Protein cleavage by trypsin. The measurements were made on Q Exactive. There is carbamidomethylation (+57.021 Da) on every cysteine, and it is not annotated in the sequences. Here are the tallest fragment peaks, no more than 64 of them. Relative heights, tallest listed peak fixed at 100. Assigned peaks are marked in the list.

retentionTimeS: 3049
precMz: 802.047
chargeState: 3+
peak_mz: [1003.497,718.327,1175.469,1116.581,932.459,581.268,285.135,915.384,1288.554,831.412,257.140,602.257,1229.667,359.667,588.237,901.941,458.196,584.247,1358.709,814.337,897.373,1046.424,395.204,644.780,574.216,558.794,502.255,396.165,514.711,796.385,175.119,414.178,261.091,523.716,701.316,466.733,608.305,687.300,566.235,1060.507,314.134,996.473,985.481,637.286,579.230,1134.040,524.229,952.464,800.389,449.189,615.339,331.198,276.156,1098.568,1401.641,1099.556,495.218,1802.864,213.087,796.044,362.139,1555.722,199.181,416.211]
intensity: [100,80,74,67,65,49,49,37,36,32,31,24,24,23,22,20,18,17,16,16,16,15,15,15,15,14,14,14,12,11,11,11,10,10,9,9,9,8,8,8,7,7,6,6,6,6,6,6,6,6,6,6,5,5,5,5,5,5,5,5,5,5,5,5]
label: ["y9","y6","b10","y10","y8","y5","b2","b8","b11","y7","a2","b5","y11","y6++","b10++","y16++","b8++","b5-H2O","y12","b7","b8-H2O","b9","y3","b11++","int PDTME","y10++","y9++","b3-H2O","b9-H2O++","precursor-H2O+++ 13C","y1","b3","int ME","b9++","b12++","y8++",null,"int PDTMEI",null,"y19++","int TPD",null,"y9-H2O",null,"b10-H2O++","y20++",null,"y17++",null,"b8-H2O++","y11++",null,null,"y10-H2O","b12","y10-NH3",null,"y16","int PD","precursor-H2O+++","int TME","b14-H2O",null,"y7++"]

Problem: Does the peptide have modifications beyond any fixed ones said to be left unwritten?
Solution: Nope.

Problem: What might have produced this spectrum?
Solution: HFESTPDTMEIIATIHGEGYR
Reliability: confident